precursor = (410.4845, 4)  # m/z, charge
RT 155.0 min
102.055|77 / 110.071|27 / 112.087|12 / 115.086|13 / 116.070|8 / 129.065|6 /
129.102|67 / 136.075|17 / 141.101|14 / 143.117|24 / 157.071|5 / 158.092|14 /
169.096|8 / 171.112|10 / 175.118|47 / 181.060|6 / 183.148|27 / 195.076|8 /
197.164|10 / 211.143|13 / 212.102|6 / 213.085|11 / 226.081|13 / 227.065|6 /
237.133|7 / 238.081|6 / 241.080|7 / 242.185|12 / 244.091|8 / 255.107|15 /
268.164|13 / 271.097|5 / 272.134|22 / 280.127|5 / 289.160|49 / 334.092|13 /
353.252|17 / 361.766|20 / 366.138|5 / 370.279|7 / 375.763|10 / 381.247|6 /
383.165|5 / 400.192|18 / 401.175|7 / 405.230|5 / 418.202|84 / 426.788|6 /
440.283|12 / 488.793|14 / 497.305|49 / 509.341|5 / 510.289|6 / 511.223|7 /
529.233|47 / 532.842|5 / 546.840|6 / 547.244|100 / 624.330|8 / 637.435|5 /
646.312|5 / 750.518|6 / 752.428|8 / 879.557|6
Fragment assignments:
y1	175.118
y2	289.160
y3	418.202
y4	547.244
y5	646.312
b2	242.185
b3	370.279
b6	637.435
b7	750.518
b7 2+	375.763
b8	879.557
b8 2+	440.283
b9 2+	497.305
b10 2+	546.840
y1-NH3	158.092
y2-NH3	272.134
y3-H2O	400.192
y3-NH3	401.175
y4-H2O	529.233
b3-NH3	353.252
b9-NH3 2+	488.793
internal IG-CO	143.117
internal IG	171.112
internal PI-CO	183.148
internal PI	211.143
internal EN-H2O	226.081
internal EN	244.091
internal PIG	268.164
internal PIGL	381.247
internal PIGLE	510.289
internal PIGLEN	624.330
immonium E	102.055
immonium R-NH3	112.087
ID: KLKPIGLENVEENR
Match confidence: almost certain
Modified residues: none
Formula: C71H123N21O23
Precursor error: -0.7 ppm
Matched intensity: 69%
Bond coverage: 10 of 13
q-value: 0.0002
Taxon: Brugia malayi
Stretches of unproven order: K1-L2, P4-G6

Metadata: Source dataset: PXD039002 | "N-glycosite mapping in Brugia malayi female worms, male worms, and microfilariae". The material is from Brugia malayi. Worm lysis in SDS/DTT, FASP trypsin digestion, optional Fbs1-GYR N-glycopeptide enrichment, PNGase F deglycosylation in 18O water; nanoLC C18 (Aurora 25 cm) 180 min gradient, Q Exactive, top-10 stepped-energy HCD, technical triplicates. Sample details: material: whole worms; time: adult male; treatment: PNGase F deglycosylation in 18O water; extract: total tryptic peptides (no enrichment). The protease used was trypsin. MS/MS acquired on Q Exactive.